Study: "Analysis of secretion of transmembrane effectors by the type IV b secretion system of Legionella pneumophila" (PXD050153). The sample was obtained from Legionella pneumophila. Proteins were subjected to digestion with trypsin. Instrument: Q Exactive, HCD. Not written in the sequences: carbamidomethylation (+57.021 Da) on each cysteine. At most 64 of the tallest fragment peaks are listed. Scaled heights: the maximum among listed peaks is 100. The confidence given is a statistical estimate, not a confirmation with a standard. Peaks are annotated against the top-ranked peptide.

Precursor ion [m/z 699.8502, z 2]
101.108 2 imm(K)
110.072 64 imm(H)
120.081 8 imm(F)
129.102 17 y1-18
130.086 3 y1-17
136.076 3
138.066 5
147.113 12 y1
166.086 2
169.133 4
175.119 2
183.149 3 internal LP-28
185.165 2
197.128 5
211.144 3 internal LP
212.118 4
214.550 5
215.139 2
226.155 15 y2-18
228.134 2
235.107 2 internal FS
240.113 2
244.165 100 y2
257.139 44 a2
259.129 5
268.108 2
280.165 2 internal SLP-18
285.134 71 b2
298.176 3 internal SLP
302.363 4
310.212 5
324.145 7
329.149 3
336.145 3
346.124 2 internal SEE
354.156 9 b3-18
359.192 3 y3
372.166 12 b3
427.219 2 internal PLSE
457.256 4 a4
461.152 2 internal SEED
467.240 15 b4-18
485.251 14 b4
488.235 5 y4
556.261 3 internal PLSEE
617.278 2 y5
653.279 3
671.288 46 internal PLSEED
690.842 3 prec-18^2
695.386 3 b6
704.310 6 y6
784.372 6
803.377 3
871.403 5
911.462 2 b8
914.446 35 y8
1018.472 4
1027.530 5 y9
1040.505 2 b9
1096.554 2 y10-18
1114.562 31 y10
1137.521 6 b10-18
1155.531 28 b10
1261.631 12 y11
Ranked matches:
1. HFSLPLSEEDPK (prob. 99%)
Modified residues: none | Monoisotopic mass: 1397.6827 Da | Error: +2.3 ppm | Share of listed intensity explained: 87% | Observed mass: 1397.686 Da